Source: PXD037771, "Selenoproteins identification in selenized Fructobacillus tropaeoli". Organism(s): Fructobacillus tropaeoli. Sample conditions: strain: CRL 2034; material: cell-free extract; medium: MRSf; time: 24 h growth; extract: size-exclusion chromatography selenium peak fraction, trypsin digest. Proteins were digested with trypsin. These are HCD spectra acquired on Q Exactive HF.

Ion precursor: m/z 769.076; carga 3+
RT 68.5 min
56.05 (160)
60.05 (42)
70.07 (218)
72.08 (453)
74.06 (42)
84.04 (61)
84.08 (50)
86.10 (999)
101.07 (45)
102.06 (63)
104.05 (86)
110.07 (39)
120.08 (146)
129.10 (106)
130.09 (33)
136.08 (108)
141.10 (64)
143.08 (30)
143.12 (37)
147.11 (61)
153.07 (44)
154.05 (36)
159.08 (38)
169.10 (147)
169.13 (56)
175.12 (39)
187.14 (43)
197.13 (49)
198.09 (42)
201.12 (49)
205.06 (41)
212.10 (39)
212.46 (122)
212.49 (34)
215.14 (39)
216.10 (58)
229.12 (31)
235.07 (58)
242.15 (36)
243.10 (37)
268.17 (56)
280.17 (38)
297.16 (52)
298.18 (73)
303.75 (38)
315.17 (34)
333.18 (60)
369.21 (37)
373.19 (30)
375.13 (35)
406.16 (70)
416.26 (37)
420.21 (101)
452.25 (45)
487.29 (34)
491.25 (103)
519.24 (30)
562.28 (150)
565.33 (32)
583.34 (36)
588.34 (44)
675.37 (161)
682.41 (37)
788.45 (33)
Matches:
#1 APVTTIVMGLAASM(ox)GTIIAASGEK - 70%
#2 APVTTIVM(ox)GLAASMGTIIAASGEK - 25%
Too few site-determining ions to place the modification firmly.
Source protein: ATP-dependent Clp protease proteolytic subunit (clpP, A0A3F3HBV8)
Protein positions: 84-107
Observed mass: 2304.206 Da
Explained peaks under the best match:
147.11 → y1
74.06 → y1²⁺
333.18 → y3
420.21 → y4
491.25 → y5
562.28 → y6
675.37 → y7
788.45 → y8
169.10 → b2
268.17 → b3
369.21 → b4
583.34 → b6
682.41 → b7
129.10 → y1-H2O
130.09 → y1-NH3
315.17 → y3-H2O
452.25 → b5-H2O
565.33 → b6-H2O
141.10 → a2
143.08 → internal AA
159.08 → internal AS
169.13 → internal PV-CO
187.14 → internal TI-CO
197.13 → internal PV
198.09 → internal ASG-H2O
201.12 → internal VT
205.06 → internal M(ox)G
215.14 → internal TI
216.10 → internal ASG
235.07 → internal SM(ox)
242.15 → internal GLA
280.17 → internal PVT-H2O
298.18 → internal PVT
373.19 → internal MGLA
60.05 → imm. S
70.07 → imm. P
72.08 → imm. V
84.04 → imm. E-H2O
84.08 → imm. K-NH3
86.10 → imm. L/I
102.06 → imm. E
104.05 → imm. M